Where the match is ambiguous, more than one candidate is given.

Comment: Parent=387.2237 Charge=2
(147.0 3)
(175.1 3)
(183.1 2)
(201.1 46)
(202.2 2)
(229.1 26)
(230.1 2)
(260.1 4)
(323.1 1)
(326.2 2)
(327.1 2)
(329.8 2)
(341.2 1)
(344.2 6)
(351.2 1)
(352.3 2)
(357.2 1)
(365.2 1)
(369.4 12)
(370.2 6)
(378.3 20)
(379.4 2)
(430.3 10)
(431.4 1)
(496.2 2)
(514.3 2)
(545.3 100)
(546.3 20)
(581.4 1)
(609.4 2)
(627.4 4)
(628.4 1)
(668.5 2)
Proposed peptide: DLDGILK - 99%
Theoretical neutral mass: 772.4331 Da | Precursor error: -0.3 ppm | Share of listed intensity explained: 84%
Identified fragments:
y1: 147.0
a2: 201.1
b2: 229.1
y2: 260.1
y6^2: 329.8
b3: 344.2
p-18^2: 378.3
y4: 430.3
y4 M+1: 431.4
y5: 545.3
y5 M+1: 546.3
b6: 627.4
b6 M+1: 628.4

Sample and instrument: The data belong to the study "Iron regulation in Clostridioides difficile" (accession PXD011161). Sample origin: Clostridioides difficile 050-P50-2011. The sample: material: cells (cytoplasmic proteome); genotype: wild type; treatment: high iron; dose: 15 µM iron; time: exponential growth phase; medium: Clostridium difficile minimal medium (CDMM). The digestion used trypsin. Fragmentation was carried out by CID, with LTQ Orbitrap Elite as the instrument. Fragments were measured at unit resolution, so match them within 0.5 m/z.